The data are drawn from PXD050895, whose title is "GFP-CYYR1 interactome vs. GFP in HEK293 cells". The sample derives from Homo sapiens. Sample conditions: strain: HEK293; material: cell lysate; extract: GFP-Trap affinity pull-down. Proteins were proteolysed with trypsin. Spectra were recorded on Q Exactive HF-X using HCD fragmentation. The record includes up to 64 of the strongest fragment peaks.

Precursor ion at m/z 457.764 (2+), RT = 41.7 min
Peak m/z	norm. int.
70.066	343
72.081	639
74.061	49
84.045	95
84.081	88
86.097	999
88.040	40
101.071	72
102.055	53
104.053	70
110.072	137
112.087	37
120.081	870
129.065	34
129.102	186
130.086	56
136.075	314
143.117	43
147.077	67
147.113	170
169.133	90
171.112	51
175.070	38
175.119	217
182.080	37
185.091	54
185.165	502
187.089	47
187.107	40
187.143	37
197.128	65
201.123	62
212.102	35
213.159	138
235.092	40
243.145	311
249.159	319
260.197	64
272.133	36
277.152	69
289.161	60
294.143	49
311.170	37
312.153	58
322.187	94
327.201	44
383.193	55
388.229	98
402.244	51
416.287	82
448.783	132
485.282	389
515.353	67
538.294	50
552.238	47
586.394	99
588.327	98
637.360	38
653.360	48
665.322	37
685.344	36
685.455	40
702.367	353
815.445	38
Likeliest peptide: VINWVQR (firm, 99%)
Modifications: none | Calculated mass: 913.5134 Da | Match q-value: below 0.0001 | Taxon: Homo sapiens | Precursor neutral mass: 913.513 Da | Order taken from the database: V5-Q6
Annotation:
72.08	V immonium
84.05	Q-NH3 immonium
86.10	L/I immonium
101.07	Q immonium
112.09	R-NH3 immonium
175.12	y1
185.17	a2
213.16	b2
327.20	b3
402.24	y3
588.33	y4
685.34	y5-NH3
702.37	y5
815.45	y6